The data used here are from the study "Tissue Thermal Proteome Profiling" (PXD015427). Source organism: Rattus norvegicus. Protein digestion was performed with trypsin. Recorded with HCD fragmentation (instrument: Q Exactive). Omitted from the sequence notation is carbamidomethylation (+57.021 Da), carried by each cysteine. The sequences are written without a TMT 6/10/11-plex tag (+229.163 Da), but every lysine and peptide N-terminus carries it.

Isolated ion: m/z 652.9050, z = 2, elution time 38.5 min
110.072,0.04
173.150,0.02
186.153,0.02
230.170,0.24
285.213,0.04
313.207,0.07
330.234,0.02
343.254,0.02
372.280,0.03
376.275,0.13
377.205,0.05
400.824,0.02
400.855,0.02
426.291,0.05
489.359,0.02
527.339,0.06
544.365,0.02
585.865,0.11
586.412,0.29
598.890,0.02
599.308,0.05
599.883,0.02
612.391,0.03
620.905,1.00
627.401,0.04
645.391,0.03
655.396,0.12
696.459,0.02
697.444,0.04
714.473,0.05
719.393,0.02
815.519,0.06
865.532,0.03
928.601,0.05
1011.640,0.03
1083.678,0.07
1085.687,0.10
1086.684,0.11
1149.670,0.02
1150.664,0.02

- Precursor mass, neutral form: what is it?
  Take the m/z, subtract 1.00728, multiply what remains by 2, and you get 1303.795 Da.

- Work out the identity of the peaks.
  230.17 tag ion, 376.28 y(1), 377.21 b(1), 426.29 b(2)-CH4SO, 489.36 y(2), 527.34 b(3)-CH4SO, 586.41 y(3), 620.91 parent-CH4SO++, 655.40 b(4)-CH4SO, 696.46 y(4)-H2O, 697.44 y(4)-NH3, 714.47 y(4), 719.39 b(4), 815.52 y(5), 865.53 b(6)-CH4SO, 928.60 y(6)

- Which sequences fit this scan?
  M(+15.99)LTQPLK
Probability: 99%

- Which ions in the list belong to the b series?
  b1 and b4.

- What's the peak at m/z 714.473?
  Peak at m/z 714.473, assigned y(4): the last 4 residues (QPLK), charge 1+.

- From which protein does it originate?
  Serine hydroxymethyltransferase (Shmt1, Q6TXG7), residues 218 to 224 (shared; other genes: 1).